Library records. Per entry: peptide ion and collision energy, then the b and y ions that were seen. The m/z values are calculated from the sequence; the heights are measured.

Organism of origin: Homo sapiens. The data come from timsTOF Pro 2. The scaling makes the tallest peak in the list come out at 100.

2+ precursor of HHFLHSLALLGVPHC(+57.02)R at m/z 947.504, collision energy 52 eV
535.278 6 b4+,
569.261 59 y4+,
672.336 45 b5+,
725.351 53 y6+,
838.435 100 y7+,
1022.556 60 y9+,
1222.672 37 y11+,
1359.731 24 y12+

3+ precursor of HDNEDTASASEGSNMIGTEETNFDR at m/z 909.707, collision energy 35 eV
435.665 87 b8++,
514.699 70 b10++,
534.733 91 y9++,
551.257 55 y4+,
591.275 42 y10++,
607.731 69 b12++,
652.305 32 y5+,
656.796 66 y11++,
708.269 100 b14++,
712.253 40 b6+,
773.789 98 b15++,
781.348 40 y6+,
870.322 66 b8+,
893.881 38 y16++,
910.390 28 y7+,
941.360 43 b9+,
1011.438 32 y8+,
1068.459 27 y9+,
1157.434 58 b11+,
1415.531 32 b14+,
1426.627 53 y12+

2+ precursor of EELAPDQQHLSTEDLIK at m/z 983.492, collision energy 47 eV
372.177 36 b3+,
443.214 100 b4+,
655.293 43 b6+,
783.352 59 b7+,
805.430 31 y7+,
911.411 16 b8+,
1161.553 30 b10+,
1523.770 61 y13+